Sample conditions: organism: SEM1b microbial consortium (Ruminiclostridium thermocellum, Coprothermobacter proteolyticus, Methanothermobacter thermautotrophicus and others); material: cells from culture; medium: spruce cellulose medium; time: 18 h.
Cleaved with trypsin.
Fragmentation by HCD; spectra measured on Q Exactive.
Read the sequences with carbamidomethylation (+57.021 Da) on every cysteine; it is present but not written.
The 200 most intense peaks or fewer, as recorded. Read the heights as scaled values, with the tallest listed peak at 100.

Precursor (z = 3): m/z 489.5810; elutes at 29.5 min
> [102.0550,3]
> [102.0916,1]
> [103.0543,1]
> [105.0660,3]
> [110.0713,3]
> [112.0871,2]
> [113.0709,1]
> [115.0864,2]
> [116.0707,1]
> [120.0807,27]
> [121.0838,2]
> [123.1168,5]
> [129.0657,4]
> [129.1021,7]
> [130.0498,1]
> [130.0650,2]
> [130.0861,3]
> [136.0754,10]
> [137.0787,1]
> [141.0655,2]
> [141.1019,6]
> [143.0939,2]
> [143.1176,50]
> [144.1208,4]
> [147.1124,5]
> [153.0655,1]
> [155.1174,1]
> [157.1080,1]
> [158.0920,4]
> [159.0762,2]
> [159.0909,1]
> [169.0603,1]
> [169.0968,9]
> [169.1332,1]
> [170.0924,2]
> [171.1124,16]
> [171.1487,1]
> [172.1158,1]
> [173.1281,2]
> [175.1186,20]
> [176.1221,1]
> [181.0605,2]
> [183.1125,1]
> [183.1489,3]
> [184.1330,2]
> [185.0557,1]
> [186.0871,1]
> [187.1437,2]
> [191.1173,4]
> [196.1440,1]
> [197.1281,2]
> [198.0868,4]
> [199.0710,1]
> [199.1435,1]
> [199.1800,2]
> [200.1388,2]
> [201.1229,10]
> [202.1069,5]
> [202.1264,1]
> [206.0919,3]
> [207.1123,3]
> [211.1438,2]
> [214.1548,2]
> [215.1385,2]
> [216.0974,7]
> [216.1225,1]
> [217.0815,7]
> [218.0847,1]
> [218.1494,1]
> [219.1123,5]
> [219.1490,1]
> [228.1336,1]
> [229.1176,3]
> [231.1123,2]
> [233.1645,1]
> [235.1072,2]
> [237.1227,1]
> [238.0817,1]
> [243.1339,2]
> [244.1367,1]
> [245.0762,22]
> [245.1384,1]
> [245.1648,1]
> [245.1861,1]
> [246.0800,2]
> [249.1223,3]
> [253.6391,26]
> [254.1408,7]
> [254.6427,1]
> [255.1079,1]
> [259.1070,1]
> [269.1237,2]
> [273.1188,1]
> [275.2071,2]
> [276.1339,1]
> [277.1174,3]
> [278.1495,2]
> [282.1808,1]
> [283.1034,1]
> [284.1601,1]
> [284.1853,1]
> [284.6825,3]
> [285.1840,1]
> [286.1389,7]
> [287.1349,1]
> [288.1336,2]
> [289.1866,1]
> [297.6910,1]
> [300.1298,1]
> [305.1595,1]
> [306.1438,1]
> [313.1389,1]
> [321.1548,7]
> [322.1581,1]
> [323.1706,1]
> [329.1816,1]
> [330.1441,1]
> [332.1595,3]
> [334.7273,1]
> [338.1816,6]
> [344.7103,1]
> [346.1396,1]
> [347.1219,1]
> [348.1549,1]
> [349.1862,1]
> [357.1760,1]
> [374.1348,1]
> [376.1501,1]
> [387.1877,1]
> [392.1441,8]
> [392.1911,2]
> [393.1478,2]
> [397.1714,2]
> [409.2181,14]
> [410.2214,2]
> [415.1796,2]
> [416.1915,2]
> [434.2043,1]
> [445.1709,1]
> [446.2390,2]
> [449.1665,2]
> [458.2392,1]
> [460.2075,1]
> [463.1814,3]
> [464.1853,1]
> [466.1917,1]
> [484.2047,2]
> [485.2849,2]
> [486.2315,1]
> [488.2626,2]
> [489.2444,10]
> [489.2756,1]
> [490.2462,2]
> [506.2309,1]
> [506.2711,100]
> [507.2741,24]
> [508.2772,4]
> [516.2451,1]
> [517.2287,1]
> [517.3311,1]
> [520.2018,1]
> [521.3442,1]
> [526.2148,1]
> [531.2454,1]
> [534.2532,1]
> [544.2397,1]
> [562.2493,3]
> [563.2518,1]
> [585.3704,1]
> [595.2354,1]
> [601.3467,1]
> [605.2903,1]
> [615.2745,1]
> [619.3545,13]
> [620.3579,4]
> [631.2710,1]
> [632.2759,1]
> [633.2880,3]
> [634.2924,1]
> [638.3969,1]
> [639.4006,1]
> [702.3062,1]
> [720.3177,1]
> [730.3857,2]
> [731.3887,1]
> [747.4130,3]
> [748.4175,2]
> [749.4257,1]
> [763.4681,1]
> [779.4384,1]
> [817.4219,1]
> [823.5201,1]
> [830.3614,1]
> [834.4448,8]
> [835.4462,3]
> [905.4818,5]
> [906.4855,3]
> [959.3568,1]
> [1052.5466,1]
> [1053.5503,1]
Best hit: GLDEFASQLPAYR (high, 99%)
Modifications: none | Chemical formula: C66H99N17O21 | Theoretical neutral mass: 1465.7201 Da | Precursor mass error: +0.7 ppm | Explained intensity: 77% | Backbone bonds with an ion: 11 of 12 | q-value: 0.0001 | From protein: Copper amine oxidase-like domain-containing protein (Cthe_1912, A3DGQ2)
What each peak is: 506.2711 [y4+], 143.1176 [a2+], 120.0807 [immonium F], 253.6391 [y4++], 507.2741 [y4+ isotope], 245.0762 [internal-DE], 175.1186 [y1+], 171.1124 [b2+], 409.2181 [y3+], 619.3545 [y5+], 201.1229 [internal-LD-CO], 136.0754 [immonium Y], 169.0968 [internal-PA], 834.4448 [y7+], 392.1441 [internal-DEF], 216.0974 [internal-SQ], 217.0815 [internal-DE-CO], 321.1548 [y2-NH3+], 286.1389 [b3+], 254.1408 [y4++ isotope], 141.1019 [internal-PA-CO], 338.1816 [y2+], 219.1123 [internal-FA], 905.4818 [y8+], 620.3579 [y5+ isotope], 191.1173 [internal-FA-CO], 158.0920 [y1-NH3+], 508.2772 [y4+ 2nd isotope], 198.0868 [internal-SQ-H2O], 144.1208 [a2+ isotope], 463.1814 [internal-DEFA], 835.4462 [y7+ isotope], 747.4130 [y6+], 229.1176 [internal-LD], 102.0550 [immonium E], 277.1174 [internal-EF], 249.1223 [internal-EF-CO], 183.1489 [internal-LP-CO], 562.2493 [b5+], 633.2880 [b6+], 207.1123 [internal-AY-CO], 906.4855 [y8+ isotope], 332.1595 [internal-PAY], 392.1911 [y3-NH3+], 235.1072 [internal-AY], 410.2214 [y3+ isotope], 415.1796 [b4+], 121.0838 [immonium F isotope], 141.0655 [internal-AS-H2O], 211.1438 [internal-LP], 393.1478 [internal-DEF isotope], 269.1237 [internal-ASQ-H2O], 112.0871 [immonium R-NH3], 288.1336 [internal-FAS-H2O], 488.2626 [y4-H2O+], 159.0762 [internal-AS], 397.1714 [b4-H2O+], 748.4175 [y6+ isotope], 730.3857 [y6-NH3+], 615.2745 [b6-H2O+], 702.3062 [b7-H2O+], 282.1808 [internal-LPA], 534.2532 [a5+], 306.1438 [internal-FAS], 322.1581 [y2-NH3+ isotope], 348.1549 [internal-EFA], 259.1070 [internal-EF-H2O], 330.1441 [internal-EFA-H2O], 287.1349 [internal-ASQ], 563.2518 [b5+ isotope], 202.1264 [internal-LD-CO isotope], 605.2903 [a6+], 374.1348 [internal-DEF-H2O], 731.3887 [y6-NH3+ isotope], 544.2397 [b5-H2O+], 329.1816 [internal-SQL], 1052.5466 [y9+], 172.1158 [b2+ isotope], 830.3614 [b8-H2O+], 387.1877 [a4+], 720.3177 [b7+], 817.4219 [y7-NH3+], 1053.5503 [y9+ isotope], 749.4257 [y6+ 2nd isotope], 176.1221 [y1+ isotope], 464.1853 [internal-DEFA isotope], 634.2924 [b6+ isotope], 218.0847 [internal-DE-CO isotope], 434.2043 [internal-FASQ], 254.6427 [y4++ 2nd isotope], 157.1080 [y1-H2O+], 137.0787 [immonium Y isotope]